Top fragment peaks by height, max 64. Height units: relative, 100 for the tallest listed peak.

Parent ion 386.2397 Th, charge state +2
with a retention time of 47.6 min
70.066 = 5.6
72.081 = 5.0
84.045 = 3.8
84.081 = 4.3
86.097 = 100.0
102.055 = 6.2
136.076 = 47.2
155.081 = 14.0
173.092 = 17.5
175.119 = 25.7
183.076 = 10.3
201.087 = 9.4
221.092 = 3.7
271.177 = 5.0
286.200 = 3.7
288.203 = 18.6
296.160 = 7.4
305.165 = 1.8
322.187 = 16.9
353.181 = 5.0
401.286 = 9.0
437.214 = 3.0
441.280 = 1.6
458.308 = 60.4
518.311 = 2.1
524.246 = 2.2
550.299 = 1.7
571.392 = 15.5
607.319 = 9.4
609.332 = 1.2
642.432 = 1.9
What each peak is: y1 (175.119), y2 (288.203), y3 (401.286), y4 (458.308), y5 (571.392), y5++ (286.200), y6 (642.432), b2 (201.087), y2-NH3 (271.177), y4-NH3 (441.280), b2-H2O (183.076), b3-H2O (296.160), b4-H2O (353.181), a1 (102.055), a2 (173.092), Imm-E-H2O (84.045), Imm-L/I (86.097)
Assignment: EALGLLR, 99%
Chemical formula: C34H62N10O10 | Mass error: -0.2 ppm | Explained intensity: 72% | Bond coverage: 6 of 6 | Protein: Zinc finger protein 444 (Zfp444, Q3TDV8) | Residues: 41-47 | Taxon: Mus musculus | Neutral mass: 770.465 Da | Order not fixed by the main ion series: none

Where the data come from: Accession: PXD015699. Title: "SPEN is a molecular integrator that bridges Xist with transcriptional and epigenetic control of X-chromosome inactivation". Material from Mus musculus was analysed. Sample details: material: nuclear extract; extract: GFP-trap immunoprecipitate. The protease here was trypsin. Instrument used: Q Exactive HF-X. Fragmentation used: HCD.